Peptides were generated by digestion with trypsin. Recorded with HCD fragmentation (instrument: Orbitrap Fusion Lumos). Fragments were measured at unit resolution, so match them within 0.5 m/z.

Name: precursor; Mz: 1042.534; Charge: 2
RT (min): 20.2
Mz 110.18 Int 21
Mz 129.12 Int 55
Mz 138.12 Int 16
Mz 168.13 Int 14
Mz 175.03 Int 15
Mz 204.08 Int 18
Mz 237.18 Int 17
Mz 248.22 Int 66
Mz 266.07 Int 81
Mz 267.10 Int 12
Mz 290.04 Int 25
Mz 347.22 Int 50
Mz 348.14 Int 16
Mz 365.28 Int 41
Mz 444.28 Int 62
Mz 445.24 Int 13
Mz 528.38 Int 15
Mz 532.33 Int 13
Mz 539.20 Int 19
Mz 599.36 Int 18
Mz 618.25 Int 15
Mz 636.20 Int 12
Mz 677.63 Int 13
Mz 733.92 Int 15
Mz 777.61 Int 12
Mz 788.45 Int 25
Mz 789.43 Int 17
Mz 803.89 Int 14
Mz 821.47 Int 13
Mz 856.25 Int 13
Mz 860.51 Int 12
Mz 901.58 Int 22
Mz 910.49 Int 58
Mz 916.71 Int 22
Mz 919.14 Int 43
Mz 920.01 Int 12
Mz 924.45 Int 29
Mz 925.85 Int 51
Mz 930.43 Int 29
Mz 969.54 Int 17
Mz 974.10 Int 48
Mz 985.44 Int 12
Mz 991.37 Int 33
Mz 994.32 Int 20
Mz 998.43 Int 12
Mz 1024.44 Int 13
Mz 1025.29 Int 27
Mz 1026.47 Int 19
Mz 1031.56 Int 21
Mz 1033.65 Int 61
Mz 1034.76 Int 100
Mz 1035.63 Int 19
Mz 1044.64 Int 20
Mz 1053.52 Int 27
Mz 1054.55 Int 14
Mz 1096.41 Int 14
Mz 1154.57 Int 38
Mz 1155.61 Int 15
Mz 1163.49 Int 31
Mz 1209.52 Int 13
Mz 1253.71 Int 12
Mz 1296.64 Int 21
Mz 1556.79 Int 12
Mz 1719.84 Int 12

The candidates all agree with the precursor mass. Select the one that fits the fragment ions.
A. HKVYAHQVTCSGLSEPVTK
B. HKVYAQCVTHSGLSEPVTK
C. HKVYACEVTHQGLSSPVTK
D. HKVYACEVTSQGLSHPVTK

Choose C, HKVYACEVTHQGLSSPVTK. In terms of matched b and y ions, the counts are 14 for A, 15 for B, 25 for C and 18 for D.

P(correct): 99%
Ions assigned: 129.12 is y1-H2O, 248.22 is y2, 266.07 is b2, 347.22 is y3, 365.28 is b3, 444.28 is y4, 445.24 is y4 13C, 528.38 is b4, 599.36 is b5, 618.25 is y6, 733.92 is b13^2+, 777.61 is b14^2+, 788.45 is y8, 860.51 is y16^2+ or b16-H2O^2+, 919.14 is b17^2+, 930.43 is b8, 969.54 is b18^2+, 974.10 is y18^2+, 1031.56 is b9, 1033.65 is precursor-H2O^2+, 1053.52 is y10, 1054.55 is y10 13C, 1154.57 is y11, 1155.61 is y11 13C, 1253.71 is y12, 1296.64 is b11, 1556.79 is y15, 1719.84 is y16